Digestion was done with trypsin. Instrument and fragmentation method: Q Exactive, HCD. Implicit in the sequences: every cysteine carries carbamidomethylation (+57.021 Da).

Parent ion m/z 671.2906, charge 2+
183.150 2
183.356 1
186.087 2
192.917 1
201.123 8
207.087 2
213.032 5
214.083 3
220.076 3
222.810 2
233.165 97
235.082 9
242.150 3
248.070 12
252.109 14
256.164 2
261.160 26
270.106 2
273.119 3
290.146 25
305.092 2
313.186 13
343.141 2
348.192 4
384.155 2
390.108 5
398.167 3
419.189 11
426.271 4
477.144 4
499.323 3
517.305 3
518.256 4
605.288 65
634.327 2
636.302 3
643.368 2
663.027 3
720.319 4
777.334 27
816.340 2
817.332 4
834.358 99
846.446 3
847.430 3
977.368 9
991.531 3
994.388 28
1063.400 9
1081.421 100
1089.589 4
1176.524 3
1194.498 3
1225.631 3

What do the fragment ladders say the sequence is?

The precursor, m/z 671.2906 with charge state 2+, has neutral mass 1340.567 Da.

y ions, from the C-terminus, starting at water plus a proton (19.018):
y2 290.146: +271.128 = possibly D + R
y3 419.189: +129.043 = E
y4 518.256: +99.067 = V
y5 605.288: +87.032 = S
y6 720.319: +115.031 = D
y7 777.334: +57.015 = G
y8 834.358: +57.024 = G
y9 994.388: +160.030 = C(+57.02)
y10 1081.421: +87.033 = S
y11 1194.498: +113.077 = L/I
Delta (MH+ - last y): 147.08 = F

The b series goes from the N-terminus, and its starting value is a proton (1.007):
b2 261.160: +260.153 = possibly F + L/I
b3 348.192: +87.032 = S

Combined: FLSCGGDSVE[271.128 Da]. These steps give only the mass of each gap. L is written for L/I.

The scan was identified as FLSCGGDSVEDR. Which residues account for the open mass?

Gap 271.128 -> DR (271.128)
The peptide's calculated mass is 1340.567 Da.

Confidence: very strong, 99%
Labelled peaks: 201.123: int(LS), 220.076: int(SC-CO), 233.165: a2, 248.070: int(SC), 261.160: b2, 273.119: y2-NH3, 290.146: y2, 305.092: int(SCG), 348.192: b3, 390.108: int(CGGD), 419.189: y3, 518.256: y4, 605.288: y5, 720.319: y6, 777.334: y7, 816.340: y8-H2O, 817.332: y8-NH3, 834.358: y8, 977.368: y9-NH3, 994.388: y9, 1063.400: y10-H2O, 1081.421: y10, 1194.498: y11